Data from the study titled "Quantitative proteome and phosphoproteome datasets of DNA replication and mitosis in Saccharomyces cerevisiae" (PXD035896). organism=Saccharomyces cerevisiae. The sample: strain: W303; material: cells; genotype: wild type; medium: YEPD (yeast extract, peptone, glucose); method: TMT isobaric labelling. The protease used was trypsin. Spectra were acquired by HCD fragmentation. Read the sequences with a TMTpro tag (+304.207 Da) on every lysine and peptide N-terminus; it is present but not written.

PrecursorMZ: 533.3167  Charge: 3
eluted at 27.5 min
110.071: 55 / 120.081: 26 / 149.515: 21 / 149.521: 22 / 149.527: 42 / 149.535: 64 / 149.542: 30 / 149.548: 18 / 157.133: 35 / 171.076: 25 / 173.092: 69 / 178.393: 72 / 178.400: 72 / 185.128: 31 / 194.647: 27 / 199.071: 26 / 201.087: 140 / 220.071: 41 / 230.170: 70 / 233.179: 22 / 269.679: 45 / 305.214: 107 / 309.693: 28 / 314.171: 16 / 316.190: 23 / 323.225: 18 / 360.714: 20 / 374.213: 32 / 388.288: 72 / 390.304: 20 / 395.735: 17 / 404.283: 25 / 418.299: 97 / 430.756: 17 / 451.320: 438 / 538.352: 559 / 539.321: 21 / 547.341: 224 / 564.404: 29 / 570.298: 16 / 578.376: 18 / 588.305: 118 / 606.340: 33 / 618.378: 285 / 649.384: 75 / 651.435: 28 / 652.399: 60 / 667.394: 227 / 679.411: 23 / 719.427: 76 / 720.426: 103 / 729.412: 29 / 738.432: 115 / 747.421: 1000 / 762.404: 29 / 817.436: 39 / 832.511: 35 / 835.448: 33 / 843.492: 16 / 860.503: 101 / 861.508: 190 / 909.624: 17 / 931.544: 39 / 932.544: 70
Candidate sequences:
1. LEAELAESK [0.99]
Mods: only the fixed ones
Precursor error: +3.9 ppm
Share of listed intensity explained: 71%
Cleavages seen: 8 of 8
Protein match: Tropomyosin-1 (TPM1, P17536)
Residues: 98-106
Neutral mass: 1596.928 Da
Stretches of unproven order: none
Annotation: 157.133: internal LA-CO, 173.092: internal EA-CO, 185.128: internal LA, 201.087: internal EA, 269.679: y2++, 305.214: tag ion, 314.171: internal AEL, 360.714: y4-H2O++, 390.304: a1+, 418.299: b1+, 451.320: y1+, 538.352: y2+, 547.341: b2+, 618.378: b3+, 649.384: y3-H2O+, 667.394: y3+, 719.427: a4+, 720.426: y4-H2O+, 729.412: b4-H2O+, 738.432: y4+, 747.421: b4+, 832.511: a5+, 860.503: b5+, 931.544: b6+